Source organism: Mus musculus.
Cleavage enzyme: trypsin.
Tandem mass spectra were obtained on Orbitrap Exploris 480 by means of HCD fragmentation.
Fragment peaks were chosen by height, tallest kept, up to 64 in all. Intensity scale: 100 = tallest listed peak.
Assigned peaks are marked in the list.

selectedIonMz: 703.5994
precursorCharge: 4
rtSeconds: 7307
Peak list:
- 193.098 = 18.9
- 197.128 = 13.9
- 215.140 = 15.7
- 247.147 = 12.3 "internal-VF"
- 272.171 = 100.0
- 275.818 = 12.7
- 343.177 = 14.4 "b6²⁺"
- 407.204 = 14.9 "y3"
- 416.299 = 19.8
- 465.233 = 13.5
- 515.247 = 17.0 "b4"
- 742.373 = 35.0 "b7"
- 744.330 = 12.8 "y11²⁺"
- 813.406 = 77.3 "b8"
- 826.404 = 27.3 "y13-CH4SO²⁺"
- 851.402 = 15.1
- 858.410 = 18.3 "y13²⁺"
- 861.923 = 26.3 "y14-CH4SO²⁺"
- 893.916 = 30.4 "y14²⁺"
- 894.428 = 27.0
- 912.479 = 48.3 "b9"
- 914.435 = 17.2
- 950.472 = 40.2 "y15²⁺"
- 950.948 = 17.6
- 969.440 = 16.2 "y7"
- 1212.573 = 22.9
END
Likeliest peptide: HMVFLGGAVLADIM[+15.9949]KDKDNFWMTR [80%] or HMVFLGGAVLADIMKDKDNFWM[+15.9949]TR [10%]
Localization is not certain.
Source protein: Actin-related protein 2 (Actr2, P61161)
Location: 352-375